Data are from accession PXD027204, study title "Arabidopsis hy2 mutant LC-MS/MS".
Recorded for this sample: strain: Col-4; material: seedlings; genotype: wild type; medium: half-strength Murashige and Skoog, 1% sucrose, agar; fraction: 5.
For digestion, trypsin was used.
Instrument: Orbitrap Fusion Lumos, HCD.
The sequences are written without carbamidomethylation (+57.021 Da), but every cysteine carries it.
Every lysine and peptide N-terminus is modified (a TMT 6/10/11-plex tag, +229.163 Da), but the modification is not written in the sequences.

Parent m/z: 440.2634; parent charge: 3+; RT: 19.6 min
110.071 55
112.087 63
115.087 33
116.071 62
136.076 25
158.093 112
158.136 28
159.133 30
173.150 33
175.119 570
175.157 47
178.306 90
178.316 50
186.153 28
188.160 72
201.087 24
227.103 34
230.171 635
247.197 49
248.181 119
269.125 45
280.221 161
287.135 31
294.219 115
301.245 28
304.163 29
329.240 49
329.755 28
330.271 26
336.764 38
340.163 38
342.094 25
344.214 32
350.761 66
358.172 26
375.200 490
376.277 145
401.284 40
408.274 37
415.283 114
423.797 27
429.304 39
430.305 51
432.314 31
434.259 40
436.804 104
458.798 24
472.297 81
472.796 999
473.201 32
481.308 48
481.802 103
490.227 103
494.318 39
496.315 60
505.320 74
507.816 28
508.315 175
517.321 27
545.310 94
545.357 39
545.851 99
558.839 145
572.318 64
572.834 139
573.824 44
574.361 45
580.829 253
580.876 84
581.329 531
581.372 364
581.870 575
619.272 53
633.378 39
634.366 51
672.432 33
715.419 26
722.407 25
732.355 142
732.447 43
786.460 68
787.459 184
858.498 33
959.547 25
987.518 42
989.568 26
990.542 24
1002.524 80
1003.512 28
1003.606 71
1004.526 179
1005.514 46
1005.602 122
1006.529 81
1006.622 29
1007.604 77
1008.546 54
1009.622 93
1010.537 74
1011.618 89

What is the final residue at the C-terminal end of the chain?
R = arginine.

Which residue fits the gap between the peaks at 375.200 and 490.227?
The spacing of 115.027 matches aspartate (D), whose residue mass is 115.027.

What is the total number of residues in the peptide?
7 residues in total.

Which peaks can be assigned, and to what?
175.119  y1
304.163  y2
375.200  y3
490.227  y4
619.272  y5
732.355  y6
294.219  b1++
350.761  b2++
415.283  b3++
472.796  b4++
508.315  b5++
572.834  b6++
158.093  y1-NH3
287.135  y2-NH3
358.172  y3-NH3
473.201  y4-NH3
434.259  precursor-H2O+++
112.087  imm R-NH3
230.171  whole tag

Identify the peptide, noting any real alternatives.
  KLEDAER, 0.99

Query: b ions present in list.
b1, b2, b3, b4, b5 and b6.

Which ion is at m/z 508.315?
m/z 508.315 = b5++; the first 5 residues (KLEDA), charge 2+.